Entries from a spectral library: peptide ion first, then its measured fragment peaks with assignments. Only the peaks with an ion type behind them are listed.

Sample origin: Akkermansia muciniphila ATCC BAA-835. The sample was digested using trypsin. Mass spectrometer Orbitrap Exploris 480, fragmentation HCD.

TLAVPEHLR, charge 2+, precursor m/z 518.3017
102.055 2 imm. E
110.071 3 imm. H
143.118 8 internal AV-CO
157.133 3 internal LA-CO
171.113 5 internal AV
175.119 7 y1
185.128 4 internal LA
187.144 47 a2
215.139 36 b2
268.167 2 b3-H2O
286.176 42 b3
326.181 16 y5++
357.250 3 a4
364.162 2 internal PEH
375.714 2 y6++
385.244 2 b4
425.262 7 y3
554.306 3 y4
634.332 6 y5-NH3
651.357 100 y5
750.425 16 y6
821.463 56 y7
Estimated confidence: 0.99

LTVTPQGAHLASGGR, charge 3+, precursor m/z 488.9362
101.071 4 imm. Q
110.072 3 imm. H
158.091 1 y1-NH3
171.113 3 internal TP-CO
173.128 12 internal TV-CO
175.119 4 y1
183.113 2 internal TV-H2O
187.144 19 a2
197.128 9 b2-H2O
198.123 3 internal PQ-CO
199.108 1 internal TP
201.123 12 internal TV
215.114 1 y2-NH3
215.139 12 b2
226.119 8 internal PQ
266.125 1 internal GAH
283.142 2 internal PQG
289.164 2 y3
296.197 6 b3-H2O
302.171 3 internal TVT
349.191 3 y7++
354.175 3 internal PQGA
376.194 5 y4
384.537 1 y12+++
413.221 6 y9++
415.256 2 b4
447.231 13 y5
468.244 7 y10-H2O++
468.737 13 y10-NH3++
477.249 9 y10++
482.928 1 p-H2O+++
491.236 5 internal PQGAH
516.769 4 y11-H2O++
517.262 4 y11-NH3++
525.776 100 y11++
560.316 12 y6
567.293 6 y12-H2O++
576.299 33 y12++
604.323 3 internal PQGAHL
616.831 3 y13-H2O++
625.837 4 y13++
676.360 3 y14++
697.373 14 y7
825.433 26 y9
953.491 9 y10
1050.544 15 y11
1151.587 1 y12
Estimated confidence: 0.99

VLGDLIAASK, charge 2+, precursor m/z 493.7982
129.102 3 y1-H2O
143.118 1 internal LG-CO
147.112 1 y1
171.112 2 internal LG
185.165 66 a2
213.160 16 b2
216.133 1 y2-H2O
234.145 6 y2
270.182 1 b3
286.140 10 internal LGD
305.182 10 y3
376.219 18 y4
385.206 2 b4
399.223 6 internal LGDL
444.264 2 y9++
489.302 10 y5
602.386 10 y6
717.411 8 y7
756.419 4 y8-H2O
774.435 100 y8
887.520 25 y9
Estimated confidence: 0.99

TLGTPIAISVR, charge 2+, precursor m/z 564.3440
112.087 4 imm. R-NH3
158.094 6 y1-NH3
175.119 28 y1
187.144 67 a2
197.128 39 b2-H2O
215.138 31 b2
272.159 12 b3
355.194 3 b4-H2O
361.220 6 y3
373.207 6 b4
378.241 16 y7++
419.762 3 y8-H2O++
448.275 10 y9-H2O++
474.305 4 y4
504.811 3 y10-H2O++
545.344 13 y5
555.337 4 p-H2O++
658.425 9 y6
755.478 100 y7
856.522 6 y8
895.538 9 y9-H2O
913.547 67 y9
Estimated confidence: 0.99

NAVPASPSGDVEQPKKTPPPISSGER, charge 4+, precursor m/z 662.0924
141.102 31 internal PA-CO
157.097 5 internal SP-CO
158.092 33 a2
169.097 46 internal PA
175.119 7 y1
185.093 5 internal SP
186.087 67 b2
226.118 14 internal QP
226.155 7 internal PK
256.129 50 internal PAS
257.162 5 a3
267.145 10 b3-H2O
268.128 15 y5++
285.156 95 b3
421.722 9 y8++
470.248 41 y9++
535.247 12 y5
591.057 20 y23++++
591.307 15 y23++++ isotope
697.388 12 y13++
702.701 39 y20+++
731.711 42 y21+++
745.383 19 y7
752.918 9 y14-NH3++
755.386 6 y22+++
787.743 78 y23+++
820.770 5 y24+++
825.939 6 y15++
842.437 15 y8
875.491 11 y16++
939.492 58 y9
961.498 12 y18++
1005.017 17 y19++
1040.539 20 y10
1053.549 100 y20++
1088.566 6 y21-NH3++
1097.065 54 y21++
1132.580 31 y22++
1168.626 11 y11
1393.787 7 y13
Estimated confidence: 0.99